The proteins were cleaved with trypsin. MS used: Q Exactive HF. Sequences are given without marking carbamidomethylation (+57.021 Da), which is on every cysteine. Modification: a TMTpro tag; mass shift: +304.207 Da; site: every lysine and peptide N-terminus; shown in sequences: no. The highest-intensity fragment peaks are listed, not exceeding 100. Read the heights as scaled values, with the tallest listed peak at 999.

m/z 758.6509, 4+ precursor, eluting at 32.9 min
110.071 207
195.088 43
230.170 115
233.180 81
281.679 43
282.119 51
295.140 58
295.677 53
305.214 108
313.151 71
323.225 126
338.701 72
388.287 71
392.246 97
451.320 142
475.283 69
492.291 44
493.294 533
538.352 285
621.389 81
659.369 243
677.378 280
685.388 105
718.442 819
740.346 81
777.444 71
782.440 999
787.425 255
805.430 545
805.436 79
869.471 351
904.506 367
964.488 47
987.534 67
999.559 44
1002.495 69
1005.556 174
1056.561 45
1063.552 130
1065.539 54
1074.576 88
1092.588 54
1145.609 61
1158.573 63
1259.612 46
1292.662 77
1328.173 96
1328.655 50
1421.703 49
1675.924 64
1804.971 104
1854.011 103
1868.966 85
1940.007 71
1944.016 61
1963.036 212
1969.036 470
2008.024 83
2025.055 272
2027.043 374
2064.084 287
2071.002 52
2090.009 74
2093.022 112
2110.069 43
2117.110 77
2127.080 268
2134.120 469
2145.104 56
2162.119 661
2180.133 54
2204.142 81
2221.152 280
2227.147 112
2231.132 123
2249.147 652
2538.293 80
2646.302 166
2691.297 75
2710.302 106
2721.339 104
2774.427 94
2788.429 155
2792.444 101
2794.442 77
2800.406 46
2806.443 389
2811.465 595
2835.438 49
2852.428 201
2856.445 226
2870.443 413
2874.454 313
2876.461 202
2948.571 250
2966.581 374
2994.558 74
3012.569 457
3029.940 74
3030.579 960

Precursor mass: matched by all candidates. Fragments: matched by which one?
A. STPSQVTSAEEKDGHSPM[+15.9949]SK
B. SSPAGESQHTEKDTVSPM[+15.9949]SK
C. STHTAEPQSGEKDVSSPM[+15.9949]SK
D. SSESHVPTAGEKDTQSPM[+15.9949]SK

Candidate A, STPSQVTSAEEKDGHSPM[+15.9949]SK. b and y ions with a match: 21 for A, 9 for B, 7 for C and 6 for D.

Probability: 0.99
Assigned peaks:
  110.071 immonium H
  282.119 internal-GHS
  295.140 internal-PSQ-H2O
  305.214 whole tag
  313.151 internal-PSQ
  392.246 b1
  451.320 y1
  475.283 b2-H2O
  493.294 b2
  538.352 y2
  621.389 y3-CH4SO
  659.369 b4-H2O
  677.378 b4
  685.388 y3
  718.442 y4-CH4SO
  777.444 a5
  782.440 y4
  787.425 b5-H2O
  805.436 b5
  869.471 y5
  904.506 b6
  987.534 b7-H2O
  999.559 y7-CH4SO
  1005.556 b7
  1063.552 y7
  1074.576 b8-H2O
  1092.588 b8
  1145.609 b9-H2O
  1292.662 b10
  1421.703 b11
  1675.924 y10-CH4SO
  1804.971 y11-CH4SO
  1854.011 b12
  1868.966 y11
  1940.007 y12
  1963.036 y13-CH4SO
  1969.036 b13
  2027.043 y13
  2064.084 y14-CH4SO
  2110.069 y14-H2O
  2145.104 b15-H2O
  2227.147 y15